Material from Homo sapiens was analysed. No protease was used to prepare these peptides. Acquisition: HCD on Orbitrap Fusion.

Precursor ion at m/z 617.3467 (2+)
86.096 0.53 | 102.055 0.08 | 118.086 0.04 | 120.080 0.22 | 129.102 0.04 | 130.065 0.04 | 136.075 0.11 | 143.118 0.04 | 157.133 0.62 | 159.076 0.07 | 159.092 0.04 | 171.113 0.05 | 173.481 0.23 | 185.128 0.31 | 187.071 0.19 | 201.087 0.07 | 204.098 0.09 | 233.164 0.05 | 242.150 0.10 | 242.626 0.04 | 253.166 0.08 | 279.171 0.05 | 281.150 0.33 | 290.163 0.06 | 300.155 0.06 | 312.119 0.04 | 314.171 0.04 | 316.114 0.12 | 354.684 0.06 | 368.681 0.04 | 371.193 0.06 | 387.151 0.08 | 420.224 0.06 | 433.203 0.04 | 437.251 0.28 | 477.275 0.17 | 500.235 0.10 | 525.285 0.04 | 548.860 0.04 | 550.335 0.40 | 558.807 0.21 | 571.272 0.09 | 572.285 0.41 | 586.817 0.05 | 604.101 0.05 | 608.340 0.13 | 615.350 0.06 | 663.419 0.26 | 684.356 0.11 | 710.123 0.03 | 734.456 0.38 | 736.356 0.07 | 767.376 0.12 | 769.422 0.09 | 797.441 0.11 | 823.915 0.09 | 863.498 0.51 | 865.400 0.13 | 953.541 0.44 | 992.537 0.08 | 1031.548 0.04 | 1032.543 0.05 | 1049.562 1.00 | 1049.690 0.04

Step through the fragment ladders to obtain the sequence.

The neutral mass of the precursor (m/z 617.3467, 2+) is 1232.679 Da.

y series, reading in from the C-terminus, initial value water plus a proton (19.018):
y1 118.086: +99.068 = V
y2 281.150: +163.064 = Y
y3 437.251: +156.101 = R
y4 550.335: +113.084 = L/I
y5 663.419: +113.084 = L/I
y6 734.456: +71.037 = A
y7 863.498: +129.042 = E
y8 992.537: +129.039 = E
y9 1049.562: +57.025 = G
The whole peptide (MH+) lies 184.12 above the last y ion, matching possibly A + L/I

b fragments, read from the N-terminus, starting with one proton (1.007):
b2 185.128: +184.121 = possibly A + L/I
b3 242.150: +57.022 = G
b4 371.193: +129.043 = E
b5 500.235: +129.042 = E
b6 571.272: +71.037 = A
b7 684.356: +113.084 = L/I
b8 797.441: +113.085 = L/I
b9 953.541: +156.100 = R
Last b ion to MH+ minus water: 262.13 = possibly V + Y

The steps fix [184.121]GEEALLRYV, where a mass stands for residues that they leave open. L = Leu or Ile.

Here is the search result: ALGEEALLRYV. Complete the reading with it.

AL accounts for the 184.121 gap (calc. 184.121).
Its calculated mass is 1232.676 Da, and the precursor gives 1232.679.

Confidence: 99%
Fragment assignments: imm. L/I = 86.096 | imm. E = 102.055 | y1 = 118.086 | imm. Y = 136.075 | int(LG-CO) = 143.118 | a2 = 157.133 | int(GE-CO) = 159.076 | int(LG) = 171.113 | b2 = 185.128 | int(GE) = 187.071 | int(EA) = 201.087 | b3 = 242.150 | y2 = 281.150 | int(LGE) = 300.155 | int(EAL) = 314.171 | int(GEE) = 316.114 | b4 = 371.193 | int(GEEA) = 387.151 | y3-NH3 = 420.224 | y3 = 437.251 | b9 2+ = 477.275 | b5 = 500.235 | y9 2+ = 525.285 | y4 = 550.335 | b10 2+ = 558.807 | b6 = 571.272 | prec-H2O 2+ = 608.340 | y5 = 663.419 | b7 = 684.356 | y6 = 734.456 | b8 = 797.441 | y7 = 863.498 | b9 = 953.541 | y8 = 992.537 | y9-H2O = 1031.548 | y9-NH3 = 1032.543 | y9 = 1049.562